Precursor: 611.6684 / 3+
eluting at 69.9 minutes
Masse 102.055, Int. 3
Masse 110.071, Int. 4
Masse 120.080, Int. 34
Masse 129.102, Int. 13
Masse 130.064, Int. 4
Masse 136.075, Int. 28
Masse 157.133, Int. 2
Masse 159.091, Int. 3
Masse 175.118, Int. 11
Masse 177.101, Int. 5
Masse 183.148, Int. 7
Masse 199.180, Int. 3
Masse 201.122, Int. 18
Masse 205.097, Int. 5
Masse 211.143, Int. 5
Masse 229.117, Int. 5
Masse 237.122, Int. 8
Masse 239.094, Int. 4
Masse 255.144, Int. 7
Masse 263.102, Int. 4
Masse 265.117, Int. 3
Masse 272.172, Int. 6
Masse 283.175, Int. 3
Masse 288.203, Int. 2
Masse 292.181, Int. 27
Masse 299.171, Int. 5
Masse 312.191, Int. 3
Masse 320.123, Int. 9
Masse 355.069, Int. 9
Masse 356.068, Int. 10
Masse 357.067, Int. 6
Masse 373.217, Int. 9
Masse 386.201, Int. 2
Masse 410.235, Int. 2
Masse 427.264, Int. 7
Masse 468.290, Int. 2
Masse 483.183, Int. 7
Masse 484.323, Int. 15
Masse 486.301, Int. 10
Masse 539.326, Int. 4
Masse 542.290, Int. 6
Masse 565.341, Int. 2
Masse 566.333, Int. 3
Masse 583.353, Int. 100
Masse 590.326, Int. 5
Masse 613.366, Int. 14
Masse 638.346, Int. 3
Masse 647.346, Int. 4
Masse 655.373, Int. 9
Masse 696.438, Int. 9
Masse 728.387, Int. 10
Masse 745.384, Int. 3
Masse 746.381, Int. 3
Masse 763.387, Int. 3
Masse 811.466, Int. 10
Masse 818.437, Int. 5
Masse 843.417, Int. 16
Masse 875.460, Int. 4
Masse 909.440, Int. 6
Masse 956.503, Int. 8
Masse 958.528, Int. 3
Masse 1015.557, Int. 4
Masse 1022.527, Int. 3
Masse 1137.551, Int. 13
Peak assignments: 175.118: y1; 272.172: y2; 373.217: y3; 486.301: y4; 583.353: y5; 292.181: y5^2; 696.438: y6; 811.466: y7; 958.528: y8; 1015.557: y9; 229.117: b2; 542.290: b5; 655.373: b6; 818.437: b7; 875.460: b8; 1022.527: b9; 1137.551: b10; 255.144: y2-NH3; 468.290: y4-H2O; 565.341: y5-H2O; 566.333: y5-NH3; 283.175: y5-H2O^2; 638.346: b6-NH3; 201.122: a2; 177.101: internal GF-CO; 183.148: internal IP-CO; 205.097: internal GF; 211.143: internal IP; 263.102: internal FD; 299.171: internal NAL; 312.191: internal PLT; 320.123: internal GFD; 427.264: internal IKNA; 483.183: internal YGFD; 120.080: Imm-F; 136.075: Imm-Y
Best match: DIKNALYGFDIPLTPR, firm, 99%
PTMs: none
Calculated mass: 1831.9832 Da
Explained intensity: 70%
Backbone bonds with an ion: 12 of 15
Protein match: EF-hand calcium-binding domain-containing protein 6 (EFCAB6, Q5THR3)
Location: 871-886
Species: Homo sapiens
Measured neutral mass: 1831.983 Da
Residues the ladder does not order: D1-I2, K3-A5

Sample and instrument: Sample source (organism): Homo sapiens. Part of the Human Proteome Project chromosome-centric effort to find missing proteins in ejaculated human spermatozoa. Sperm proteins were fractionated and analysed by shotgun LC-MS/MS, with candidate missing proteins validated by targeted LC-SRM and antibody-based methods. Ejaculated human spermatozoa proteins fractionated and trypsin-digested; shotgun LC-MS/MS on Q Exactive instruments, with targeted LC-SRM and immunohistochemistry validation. The sample: material: ejaculated spermatozoa. Proteolysis was carried out with trypsin. Fragment ions were generated by HCD.